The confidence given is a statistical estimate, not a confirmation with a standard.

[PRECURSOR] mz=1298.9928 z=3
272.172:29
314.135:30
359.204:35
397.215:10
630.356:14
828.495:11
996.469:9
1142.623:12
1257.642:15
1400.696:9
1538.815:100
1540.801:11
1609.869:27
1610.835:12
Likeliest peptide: SEPTDPVAGAAYLQGTALDLDSLAPALDGADAVVSALSPR (90%)
Mods: none
Calculated mass: 3893.9535 Da
Error: +0.8 ppm
Bond coverage: 11 of 39
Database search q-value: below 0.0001
Precursor neutral mass: 3893.957 Da
Order taken from the database: S1-P3, T4-A11, Y12-Q14, G15-L23, P25-L27, G29-A32, S35-L37, P39-R40
Matched peaks:
272.17 → y2
314.14 → b3
359.20 → y3
630.36 → y6
828.50 → y8
996.47 → b11
1142.62 → y12
1257.64 → y13
1400.70 → b14
1538.82 → y16
1540.80 → y32-H2O^2
1609.87 → y17

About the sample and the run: Source species: Microbacterium sp. The sample: strain: HG3. Enzyme: trypsin. Data were collected on Q Exactive HF.